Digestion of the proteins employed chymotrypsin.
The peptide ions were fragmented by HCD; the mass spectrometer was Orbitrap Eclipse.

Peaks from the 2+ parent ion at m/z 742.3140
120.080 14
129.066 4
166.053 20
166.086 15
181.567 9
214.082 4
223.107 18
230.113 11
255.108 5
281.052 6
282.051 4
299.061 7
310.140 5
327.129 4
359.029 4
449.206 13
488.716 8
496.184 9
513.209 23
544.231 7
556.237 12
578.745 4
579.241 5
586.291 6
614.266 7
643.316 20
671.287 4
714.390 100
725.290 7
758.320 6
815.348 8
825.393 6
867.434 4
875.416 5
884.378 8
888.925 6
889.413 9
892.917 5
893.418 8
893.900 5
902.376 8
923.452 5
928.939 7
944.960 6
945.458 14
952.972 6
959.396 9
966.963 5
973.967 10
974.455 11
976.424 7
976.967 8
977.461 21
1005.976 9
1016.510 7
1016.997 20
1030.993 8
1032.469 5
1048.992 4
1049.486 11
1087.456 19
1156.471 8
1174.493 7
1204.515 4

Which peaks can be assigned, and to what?
1087.456: b12
223.107: y2
166.086: y1
120.080: F immonium
959.396: b11
902.376: b10
1156.471: b13-18
815.348: b9
544.231: b12(2+)
1174.493: b13
614.266: b6
758.320: b8
310.140: y3
579.241: b13-17(2+)
578.745: b13-18(2+)
671.287: b7

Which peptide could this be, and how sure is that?
SGFGQHGSGSGQSSGF (confidence 99%)

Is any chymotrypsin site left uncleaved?
Yes, 1: after F3.

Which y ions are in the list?
y1, y2 and y3.